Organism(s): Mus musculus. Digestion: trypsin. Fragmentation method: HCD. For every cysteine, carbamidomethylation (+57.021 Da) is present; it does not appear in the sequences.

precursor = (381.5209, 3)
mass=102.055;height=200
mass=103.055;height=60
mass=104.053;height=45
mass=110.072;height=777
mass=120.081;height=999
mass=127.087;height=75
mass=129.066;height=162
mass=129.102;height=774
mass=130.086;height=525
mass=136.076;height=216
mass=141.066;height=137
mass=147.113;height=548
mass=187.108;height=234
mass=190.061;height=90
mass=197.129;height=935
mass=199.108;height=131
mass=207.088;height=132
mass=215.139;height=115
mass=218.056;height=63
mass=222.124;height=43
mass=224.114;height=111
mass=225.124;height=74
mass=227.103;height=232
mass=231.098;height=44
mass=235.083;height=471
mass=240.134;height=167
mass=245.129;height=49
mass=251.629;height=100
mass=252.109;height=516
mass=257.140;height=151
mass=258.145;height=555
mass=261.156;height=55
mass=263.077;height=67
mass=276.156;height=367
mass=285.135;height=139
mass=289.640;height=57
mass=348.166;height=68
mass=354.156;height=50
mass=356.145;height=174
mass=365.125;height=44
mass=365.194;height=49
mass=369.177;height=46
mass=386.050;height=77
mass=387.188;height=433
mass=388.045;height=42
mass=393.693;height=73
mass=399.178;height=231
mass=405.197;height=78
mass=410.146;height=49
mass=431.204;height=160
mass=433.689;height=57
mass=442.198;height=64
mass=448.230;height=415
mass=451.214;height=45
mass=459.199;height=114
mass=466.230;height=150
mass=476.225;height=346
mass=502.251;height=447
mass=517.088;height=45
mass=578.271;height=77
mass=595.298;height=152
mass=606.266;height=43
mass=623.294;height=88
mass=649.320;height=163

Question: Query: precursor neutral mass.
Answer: Taking the proton mass 1.00728 off the m/z and then multiplying by 3 gives 1141.541 Da.

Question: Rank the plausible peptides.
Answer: {"ELNHFPEEK": "secure, 99%"}

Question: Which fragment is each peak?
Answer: 120.081 -> imm(F), 110.072 -> imm(H), 129.102 -> y1-H2O, 258.145 -> y2-H2O, 147.113 -> y1, 130.086 -> y1-NH3, 252.109 -> NH internal, 502.251 -> y4, 387.188 -> y3-H2O, 276.156 -> y2, 476.225 -> b4-H2O, 227.103 -> PE internal, 399.178 -> NHF internal, 102.055 -> a1, 356.145 -> PEE internal, 649.320 -> y5, 257.140 -> HF-CO internal, 285.135 -> HF internal, 199.108 -> PE-CO internal, 215.139 -> a2, 224.114 -> NH-CO internal, 251.629 -> y4²⁺, 623.294 -> b5-H2O, 405.197 -> y3, 225.124 -> b2-H2O, 393.693 -> y6²⁺, 442.198 -> y7-NH3²⁺, 365.194 -> LNH internal, 245.129 -> FP internal

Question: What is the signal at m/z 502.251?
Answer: The annotation at m/z 502.251 is y4, which stands for the last 4 residues (PEEK), charge 1+.

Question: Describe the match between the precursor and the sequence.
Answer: The calculated value is m/z 381.5207, and the resulting error is +0.4 ppm.